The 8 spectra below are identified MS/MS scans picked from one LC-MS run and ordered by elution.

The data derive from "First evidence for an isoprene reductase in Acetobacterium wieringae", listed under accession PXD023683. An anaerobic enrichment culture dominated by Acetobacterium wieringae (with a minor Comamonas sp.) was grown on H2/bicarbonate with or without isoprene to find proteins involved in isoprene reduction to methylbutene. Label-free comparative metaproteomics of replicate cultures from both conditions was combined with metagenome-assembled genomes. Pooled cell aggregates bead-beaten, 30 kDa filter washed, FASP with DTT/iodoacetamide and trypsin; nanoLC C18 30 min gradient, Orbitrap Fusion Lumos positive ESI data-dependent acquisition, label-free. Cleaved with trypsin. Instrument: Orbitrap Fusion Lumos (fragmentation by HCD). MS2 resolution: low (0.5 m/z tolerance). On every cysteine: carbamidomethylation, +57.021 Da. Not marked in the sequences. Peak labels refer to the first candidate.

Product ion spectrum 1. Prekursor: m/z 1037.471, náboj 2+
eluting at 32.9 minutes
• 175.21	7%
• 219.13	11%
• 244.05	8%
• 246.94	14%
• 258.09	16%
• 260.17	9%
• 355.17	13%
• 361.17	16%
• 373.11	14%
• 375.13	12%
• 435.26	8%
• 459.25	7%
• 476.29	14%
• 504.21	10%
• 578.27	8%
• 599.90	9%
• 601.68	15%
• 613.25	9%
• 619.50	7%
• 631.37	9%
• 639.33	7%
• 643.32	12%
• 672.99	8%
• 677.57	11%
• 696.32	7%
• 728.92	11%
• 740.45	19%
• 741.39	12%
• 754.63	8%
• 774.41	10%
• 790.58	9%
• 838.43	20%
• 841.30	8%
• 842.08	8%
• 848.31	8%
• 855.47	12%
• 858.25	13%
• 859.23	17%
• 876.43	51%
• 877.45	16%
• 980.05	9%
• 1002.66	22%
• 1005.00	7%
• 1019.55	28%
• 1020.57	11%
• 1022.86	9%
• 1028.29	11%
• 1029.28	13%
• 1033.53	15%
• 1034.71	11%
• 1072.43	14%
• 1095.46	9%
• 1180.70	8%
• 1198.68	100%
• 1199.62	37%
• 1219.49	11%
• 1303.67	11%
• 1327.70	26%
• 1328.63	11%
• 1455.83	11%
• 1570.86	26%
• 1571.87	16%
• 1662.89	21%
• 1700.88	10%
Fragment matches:
* 260.17 = y2+ +IK
* 361.17 = y3+ +T
* 476.29 = y4+ +D
* 639.33 = y5+ +Y
* 740.45 = y6+ +T
* 855.47 = y7+ +D
* 1002.66 = y8+ +F
* 1198.68 = y10+ +PV
* 599.90 = y10++
* 1327.70 = y11+ +E
* 1455.83 = y12+ +K
* 1570.86 = y13+ +D
* 980.05 = y16++ +MQE
* 375.13 = b3+ +DMQ
* 504.21 = b4+ +E
* 876.43 = b7+ +DKE
* 1072.43 = b9+ +PV
* 1219.49 = b10+ +F
* 459.25 = y4-NH3+
* 838.43 = y7-NH3+
* 1180.70 = y10-H2O+
* 859.23 = b7-NH3+
* 219.13 = a2+
* 848.31 = a7+
* 741.39 = y6+ iso1
* 877.45 = b7+ iso1
* 1199.62 = y10+ iso1
* 1328.63 = y11+ iso1
* 1571.87 = y13+ iso1
Peptide: DMQEDKEPVFDTYDTIK (99%)

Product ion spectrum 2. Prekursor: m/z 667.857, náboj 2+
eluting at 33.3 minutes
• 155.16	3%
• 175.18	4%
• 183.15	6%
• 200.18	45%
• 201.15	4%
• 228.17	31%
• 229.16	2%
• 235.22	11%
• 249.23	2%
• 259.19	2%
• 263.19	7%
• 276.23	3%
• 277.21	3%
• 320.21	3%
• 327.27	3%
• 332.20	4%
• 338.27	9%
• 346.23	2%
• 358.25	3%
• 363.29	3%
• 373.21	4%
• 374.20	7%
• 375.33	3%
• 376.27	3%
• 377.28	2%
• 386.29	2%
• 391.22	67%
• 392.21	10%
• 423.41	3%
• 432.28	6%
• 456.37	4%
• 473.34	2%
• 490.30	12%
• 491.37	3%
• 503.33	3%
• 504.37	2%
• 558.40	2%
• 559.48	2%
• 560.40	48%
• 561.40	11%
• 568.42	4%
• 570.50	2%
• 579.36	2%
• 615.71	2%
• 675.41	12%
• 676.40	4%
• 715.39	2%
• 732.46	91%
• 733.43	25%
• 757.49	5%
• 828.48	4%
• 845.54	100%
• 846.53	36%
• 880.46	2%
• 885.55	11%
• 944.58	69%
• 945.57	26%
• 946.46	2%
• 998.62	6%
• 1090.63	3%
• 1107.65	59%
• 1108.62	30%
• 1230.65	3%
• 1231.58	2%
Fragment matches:
* 175.18 = y1+ +R
* 276.23 = y2+ +T
* 375.33 = y3+ +V
* 432.28 = y4+ +G
* 503.33 = y5+ +A
* 560.40 = y6+ +G
* 675.41 = y7+ +D
* 338.27 = y7++
* 732.46 = y8+ +G
* 845.54 = y9+ +L
* 423.41 = y9++
* 944.58 = y10+ +V
* 1107.65 = y11+ +Y
* 228.17 = b2+ +NL
* 391.22 = b3+ +Y
* 490.30 = b4+ +V
* 259.19 = y2-NH3+
* 715.39 = y8-NH3+
* 828.48 = y9-NH3+
* 1090.63 = y11-NH3+
* 373.21 = b3-H2O+
* 374.20 = b3-NH3+
* 473.34 = b4-NH3+
* 757.49 = b7-H2O+
* 885.55 = b9-H2O+
* 200.18 = a2+
* 363.29 = a3+
* 392.21 = b3+ iso1
* 491.37 = b4+ iso1
* 561.40 = y6+ iso1
* 676.40 = y7+ iso1
* 733.43 = y8+ iso1
* 846.53 = y9+ iso1
* 945.57 = y10+ iso1
* 1108.62 = y11+ iso1
Peptide: NLYVLGDGAGVTR (99%)

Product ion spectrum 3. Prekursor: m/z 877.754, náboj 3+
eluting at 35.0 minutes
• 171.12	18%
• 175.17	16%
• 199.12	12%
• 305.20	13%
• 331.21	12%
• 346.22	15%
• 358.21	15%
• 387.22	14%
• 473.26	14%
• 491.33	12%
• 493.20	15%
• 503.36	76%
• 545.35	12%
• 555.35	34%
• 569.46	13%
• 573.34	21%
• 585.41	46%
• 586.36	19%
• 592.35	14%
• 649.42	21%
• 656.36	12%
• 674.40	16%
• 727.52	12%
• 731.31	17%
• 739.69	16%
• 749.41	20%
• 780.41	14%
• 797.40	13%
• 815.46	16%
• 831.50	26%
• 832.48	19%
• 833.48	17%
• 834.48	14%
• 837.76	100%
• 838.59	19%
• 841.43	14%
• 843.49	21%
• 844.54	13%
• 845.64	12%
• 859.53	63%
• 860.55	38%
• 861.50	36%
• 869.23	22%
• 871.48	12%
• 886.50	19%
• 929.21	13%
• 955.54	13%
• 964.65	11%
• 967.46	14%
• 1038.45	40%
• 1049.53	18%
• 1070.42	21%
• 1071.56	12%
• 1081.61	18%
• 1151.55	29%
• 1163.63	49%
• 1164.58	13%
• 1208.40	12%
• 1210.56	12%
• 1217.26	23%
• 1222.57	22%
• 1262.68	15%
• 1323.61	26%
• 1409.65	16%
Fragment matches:
* 175.17 = y1+ +R
* 955.54 = y7+
* 592.35 = y9++ +ID
* 656.36 = y10++ +Q
* 929.21 = y15++
* 964.65 = y16++ +A
* 1217.26 = y21++
* 199.12 = b2+ +VV
* 573.34 = b6-H2O+
* 171.12 = a2+
* 1070.42 = y8+ or b11+
Peptide: VVGGDYLATGHYSQIDFVNEQYR (90%)

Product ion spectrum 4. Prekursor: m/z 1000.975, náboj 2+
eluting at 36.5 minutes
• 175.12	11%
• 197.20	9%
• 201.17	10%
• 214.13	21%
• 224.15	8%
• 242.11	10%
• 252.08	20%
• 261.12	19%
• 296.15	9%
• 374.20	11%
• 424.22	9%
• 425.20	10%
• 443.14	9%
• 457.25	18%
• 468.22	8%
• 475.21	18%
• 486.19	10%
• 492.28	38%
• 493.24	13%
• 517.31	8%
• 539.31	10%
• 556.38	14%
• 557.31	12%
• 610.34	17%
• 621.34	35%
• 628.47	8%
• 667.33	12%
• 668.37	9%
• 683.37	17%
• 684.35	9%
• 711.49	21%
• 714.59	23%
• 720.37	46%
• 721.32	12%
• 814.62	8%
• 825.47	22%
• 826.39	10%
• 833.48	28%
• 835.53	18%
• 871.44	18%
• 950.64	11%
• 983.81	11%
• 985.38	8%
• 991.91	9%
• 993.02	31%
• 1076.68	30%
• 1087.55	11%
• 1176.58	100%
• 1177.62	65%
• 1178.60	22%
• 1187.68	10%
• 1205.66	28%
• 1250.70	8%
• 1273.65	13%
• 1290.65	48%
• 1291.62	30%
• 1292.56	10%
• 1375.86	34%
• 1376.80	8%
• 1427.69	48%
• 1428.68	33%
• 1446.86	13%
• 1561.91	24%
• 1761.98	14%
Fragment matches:
* 175.12 = y1+ +R
* 492.28 = y4+ +GFI
* 720.37 = y6+ +LD
* 835.53 = y7+ +D
* 1176.58 = y10+ +PED
* 1290.65 = y11+ +N
* 1427.69 = y12+ +H
* 714.59 = y12++
* 814.62 = y14++ +TV
* 261.12 = b2+ +ME
* 374.20 = b3+ +L
* 475.21 = b4+ +T
* 711.49 = b6+ +VH
* 825.47 = b7+ +N
* 1273.65 = y11-NH3+
* 457.25 = b4-H2O+
* 556.38 = b5-H2O+
* 683.37 = a6+
* 991.91 = precursor-H2O++
* 493.24 = y4+ iso1
* 721.32 = y6+ iso1
* 826.39 = b7+ iso1
* 1177.62 = y10+ iso1
* 1291.62 = y11+ iso1
* 1428.68 = y12+ iso1
Peptide: MELTVHNPEDDLDGFIR (99%)

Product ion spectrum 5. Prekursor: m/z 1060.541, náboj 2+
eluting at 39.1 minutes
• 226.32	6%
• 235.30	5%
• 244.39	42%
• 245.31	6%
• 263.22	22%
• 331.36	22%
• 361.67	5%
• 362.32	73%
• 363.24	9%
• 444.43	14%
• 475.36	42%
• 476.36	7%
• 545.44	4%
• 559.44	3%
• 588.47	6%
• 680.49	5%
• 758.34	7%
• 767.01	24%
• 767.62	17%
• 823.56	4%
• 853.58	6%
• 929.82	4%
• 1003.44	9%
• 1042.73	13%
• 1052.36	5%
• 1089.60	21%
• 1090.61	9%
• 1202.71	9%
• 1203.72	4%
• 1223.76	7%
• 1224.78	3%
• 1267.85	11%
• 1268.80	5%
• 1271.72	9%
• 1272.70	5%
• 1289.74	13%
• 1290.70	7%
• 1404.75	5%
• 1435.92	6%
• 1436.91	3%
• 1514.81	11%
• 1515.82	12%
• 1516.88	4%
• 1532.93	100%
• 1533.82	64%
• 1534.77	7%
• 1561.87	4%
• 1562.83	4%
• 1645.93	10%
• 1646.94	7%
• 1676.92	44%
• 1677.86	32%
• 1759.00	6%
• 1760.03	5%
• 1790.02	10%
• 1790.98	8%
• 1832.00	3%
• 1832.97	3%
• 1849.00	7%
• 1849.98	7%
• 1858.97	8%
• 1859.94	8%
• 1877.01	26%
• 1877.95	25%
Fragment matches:
* 244.39 = y2+ +PK
* 331.36 = y3+ +S
* 444.43 = y4+ +I
* 559.44 = y5+ +D
* 853.58 = y7+ +YM
* 1223.76 = y10+ +RVD
* 1435.92 = y12+ +PD
* 1532.93 = y13+ +P
* 767.01 = y13++
* 1645.93 = y14+ +I
* 823.56 = y14++
* 1759.00 = y15+ +L
* 929.82 = y16++ +V
* 1003.44 = y17++ +F
* 263.22 = b2+ +DF
* 362.32 = b3+ +V
* 475.36 = b4+ +L
* 588.47 = b5+ +I
* 1267.85 = b11+
* 1561.87 = b13+ +YM
* 1676.92 = b14+ +D
* 1790.02 = b15+ +I
* 1877.01 = b16+ +S
* 226.32 = y2-H2O+
* 1514.81 = y13-H2O+
* 1515.82 = y13-NH3+
* 1858.97 = b16-H2O+
* 235.30 = a2+
* 1849.00 = a16+
* 363.24 = b3+ iso1
* 476.36 = b4+ iso1
* 1224.78 = y10+ iso1
* 1268.80 = b11+ iso1
* 1436.91 = y12+ iso1
* 1516.88 = y13-NH3+ iso1
* 1533.82 = y13+ iso1
* 1562.83 = b13+ iso1
* 1646.94 = y14+ iso1
* 1677.86 = b14+ iso1
* 1760.03 = y15+ iso1
* 1790.98 = b15+ iso1
* 1877.95 = b16+ iso1
Peptide: DFVLIPPDRVDYMDISPK (99%)

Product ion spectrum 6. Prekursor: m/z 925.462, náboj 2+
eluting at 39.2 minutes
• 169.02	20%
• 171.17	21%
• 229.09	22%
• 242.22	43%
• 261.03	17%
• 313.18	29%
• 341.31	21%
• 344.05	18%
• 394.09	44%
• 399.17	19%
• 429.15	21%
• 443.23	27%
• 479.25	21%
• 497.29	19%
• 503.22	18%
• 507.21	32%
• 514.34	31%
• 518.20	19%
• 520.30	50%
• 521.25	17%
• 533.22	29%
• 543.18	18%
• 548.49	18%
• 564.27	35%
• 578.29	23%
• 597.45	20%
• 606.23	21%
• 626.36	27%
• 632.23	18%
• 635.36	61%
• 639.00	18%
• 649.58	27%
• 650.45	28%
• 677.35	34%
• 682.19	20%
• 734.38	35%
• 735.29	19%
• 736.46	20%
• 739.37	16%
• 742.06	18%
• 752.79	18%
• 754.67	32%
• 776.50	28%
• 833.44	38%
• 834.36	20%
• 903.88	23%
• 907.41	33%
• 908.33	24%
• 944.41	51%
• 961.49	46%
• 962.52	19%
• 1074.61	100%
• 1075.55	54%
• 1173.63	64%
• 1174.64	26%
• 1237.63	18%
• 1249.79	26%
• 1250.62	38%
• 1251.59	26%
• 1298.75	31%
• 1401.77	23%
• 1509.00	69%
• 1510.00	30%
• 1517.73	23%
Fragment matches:
* 520.30 = y5+
* 635.36 = y6+ +D
* 734.38 = y7+ +V
* 833.44 = y8+ +V
* 961.49 = y9+ +Q
* 1074.61 = y10+ +I
* 1173.63 = y11+ +V
* 1401.77 = y13+ +DL
* 171.17 = b2+ +AV
* 564.27 = b5+ +YDD
* 677.35 = b6+ +L
* 776.50 = b7+ +V
* 503.22 = y5-NH3+
* 521.25 = y5+ iso1
* 735.29 = y7+ iso1
* 834.36 = y8+ iso1
* 962.52 = y9+ iso1
* 1075.55 = y10+ iso1
* 1174.64 = y11+ iso1
Peptide: AVYDDLVIQVVDGDSNK (99%)

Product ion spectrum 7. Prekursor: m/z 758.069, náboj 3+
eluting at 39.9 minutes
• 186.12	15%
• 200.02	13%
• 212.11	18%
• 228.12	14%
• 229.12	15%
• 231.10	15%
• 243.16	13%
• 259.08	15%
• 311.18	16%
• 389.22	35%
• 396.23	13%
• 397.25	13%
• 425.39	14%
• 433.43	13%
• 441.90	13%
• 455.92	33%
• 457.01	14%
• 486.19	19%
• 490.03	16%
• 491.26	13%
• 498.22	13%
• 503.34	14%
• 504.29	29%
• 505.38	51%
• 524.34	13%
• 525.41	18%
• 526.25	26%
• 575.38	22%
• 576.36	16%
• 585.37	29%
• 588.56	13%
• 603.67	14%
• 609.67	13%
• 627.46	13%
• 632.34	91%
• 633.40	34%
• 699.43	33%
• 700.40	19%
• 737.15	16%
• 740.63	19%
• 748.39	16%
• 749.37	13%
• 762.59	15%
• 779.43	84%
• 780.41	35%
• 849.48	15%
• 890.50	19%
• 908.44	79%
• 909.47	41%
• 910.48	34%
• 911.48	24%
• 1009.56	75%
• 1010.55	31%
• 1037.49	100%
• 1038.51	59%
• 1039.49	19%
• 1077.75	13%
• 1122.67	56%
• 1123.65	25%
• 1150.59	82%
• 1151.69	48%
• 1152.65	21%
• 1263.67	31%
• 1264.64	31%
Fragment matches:
* 389.22 = y3+ +TLR
* 504.29 = y4+ +D
* 575.38 = y5+ +A
* 632.34 = y6+ +G
* 779.43 = y7+ +F
* 908.44 = y8+ +E
* 1037.49 = y9+ +E
* 1150.59 = y10+ +I
* 1263.67 = y11+ +I
* 486.19 = b5+
* 585.37 = b6+ +V
* 699.43 = b7+ +N
* 455.92 = b9++ +PN
* 1009.56 = b10+ +V
* 505.38 = b10++
* 1122.67 = b11+ +I
* 849.48 = b16++
* 890.50 = y8-H2O+
* 633.40 = y6+ iso1
* 700.40 = b7+ iso1
* 780.41 = y7+ iso1
* 909.47 = y8+ iso1
* 1010.55 = b10+ iso1
* 1038.51 = y9+ iso1
* 1123.65 = b11+ iso1
* 1151.69 = y10+ iso1
* 1264.64 = y11+ iso1
Peptide: SKGNVVNPNVIIEEFGADTLR (99%)

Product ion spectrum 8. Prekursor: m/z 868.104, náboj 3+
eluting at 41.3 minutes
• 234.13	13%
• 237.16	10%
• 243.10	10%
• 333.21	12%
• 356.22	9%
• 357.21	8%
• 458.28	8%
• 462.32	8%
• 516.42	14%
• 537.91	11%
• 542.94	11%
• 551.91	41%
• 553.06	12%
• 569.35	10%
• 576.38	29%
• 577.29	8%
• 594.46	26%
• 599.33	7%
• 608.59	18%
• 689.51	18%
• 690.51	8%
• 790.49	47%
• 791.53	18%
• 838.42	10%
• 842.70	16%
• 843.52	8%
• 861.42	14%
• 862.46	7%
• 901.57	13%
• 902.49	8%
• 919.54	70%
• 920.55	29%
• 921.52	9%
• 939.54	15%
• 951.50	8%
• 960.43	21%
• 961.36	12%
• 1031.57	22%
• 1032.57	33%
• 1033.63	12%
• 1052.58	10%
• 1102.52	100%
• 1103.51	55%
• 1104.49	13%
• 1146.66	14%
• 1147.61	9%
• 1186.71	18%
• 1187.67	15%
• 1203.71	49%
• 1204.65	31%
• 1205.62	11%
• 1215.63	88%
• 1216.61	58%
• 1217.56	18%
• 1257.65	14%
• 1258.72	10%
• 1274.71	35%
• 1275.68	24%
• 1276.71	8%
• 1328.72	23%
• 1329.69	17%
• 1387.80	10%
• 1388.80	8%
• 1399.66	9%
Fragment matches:
* 234.13 = y2+ +SK
* 333.21 = y3+ +V
* 462.32 = y4+ +E
* 576.38 = y5+ +N
* 689.51 = y6+ +L
* 790.49 = y7+ +T
* 919.54 = y8+ +E
* 1032.57 = y9+ +L
* 1146.66 = y10+ +N
* 1203.71 = y11+ +G
* 1274.71 = y12+ +A
* 1387.80 = y13+ +I
* 861.42 = b8+
* 960.43 = b9+ +V
* 1031.57 = b10+ +A
* 516.42 = b10++
* 1102.52 = b11+ +A
* 551.91 = b11++
* 1215.63 = b12+ +I
* 608.59 = b12++
* 1328.72 = b13+ +I
* 1399.66 = b14+ +A
* 842.70 = b17++ +GNL
* 901.57 = y8-H2O+
* 1186.71 = y11-NH3+
* 1257.65 = y12-NH3+
* 599.33 = b12-H2O++
* 237.16 = a2+
* 577.29 = y5+ iso1
* 690.51 = y6+ iso1
* 791.53 = y7+ iso1
* 862.46 = b8+ iso1
* 920.55 = y8+ iso1
* 961.36 = b9+ iso1
* 1033.63 = y9+ iso1
* 1103.51 = b11+ iso1
* 1147.61 = y10+ iso1
* 1187.67 = y11-NH3+ iso1
* 1204.65 = y11+ iso1
* 1216.61 = b12+ iso1
* 1258.72 = y12-NH3+ iso1
* 1275.68 = y12+ iso1
* 1329.69 = b13+ iso1
* 1388.80 = y13+ iso1
Peptide: YTDEGASHVAAIIAGNLETLNEVSK (99%)